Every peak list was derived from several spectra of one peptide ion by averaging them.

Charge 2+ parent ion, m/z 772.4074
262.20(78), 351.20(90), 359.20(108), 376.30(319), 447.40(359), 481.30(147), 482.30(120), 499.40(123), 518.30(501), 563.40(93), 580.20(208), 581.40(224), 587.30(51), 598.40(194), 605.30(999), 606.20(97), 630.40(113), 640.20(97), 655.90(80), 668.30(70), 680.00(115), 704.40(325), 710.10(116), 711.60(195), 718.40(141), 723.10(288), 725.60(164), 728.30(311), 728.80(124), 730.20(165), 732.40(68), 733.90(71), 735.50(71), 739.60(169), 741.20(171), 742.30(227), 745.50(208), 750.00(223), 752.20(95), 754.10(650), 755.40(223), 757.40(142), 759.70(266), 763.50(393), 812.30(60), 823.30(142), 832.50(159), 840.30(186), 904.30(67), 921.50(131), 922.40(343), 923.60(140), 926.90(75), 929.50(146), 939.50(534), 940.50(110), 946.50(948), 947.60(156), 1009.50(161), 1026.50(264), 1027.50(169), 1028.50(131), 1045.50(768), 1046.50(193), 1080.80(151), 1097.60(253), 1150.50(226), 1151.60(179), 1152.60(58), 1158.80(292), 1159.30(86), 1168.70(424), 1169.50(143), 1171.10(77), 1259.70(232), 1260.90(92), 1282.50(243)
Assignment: ANVTLVNQVSAANDK
Confidence in the match: 0.99
Other contenders: none close
PTMs: none | Formula: C64H110N20O24 | From protein: Protein CASP (coy1, O59795) | Location: 497-511
Peak labels:
262.20 → y2
359.20 → y3-NH3
376.30 → y3
447.40 → y4
481.30 → b5-H2O
499.40 → b5
518.30 → y5
581.40 → b6-NH3
587.30 → y6-H2O
598.40 → b6
605.30 → y6
606.20 → y6 isotope
630.40 → y12++
680.00 → y13++
704.40 → y7
763.50 → p-H2O++
832.50 → y8
921.50 → b9-H2O
929.50 → y9-NH3
939.50 → b9
940.50 → b9 isotope
946.50 → y9
947.60 → y9 isotope
1009.50 → b10-NH3
1026.50 → b10
1027.50 → b10 isotope
1045.50 → y10
1046.50 → y10 isotope
1097.60 → b11
1168.70 → b12
1169.50 → b12 isotope
1259.70 → y12

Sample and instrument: The origin of the sample is Schizosaccharomyces pombe. Fragmentation type: CID. Fragment tolerance: 0.5 m/z.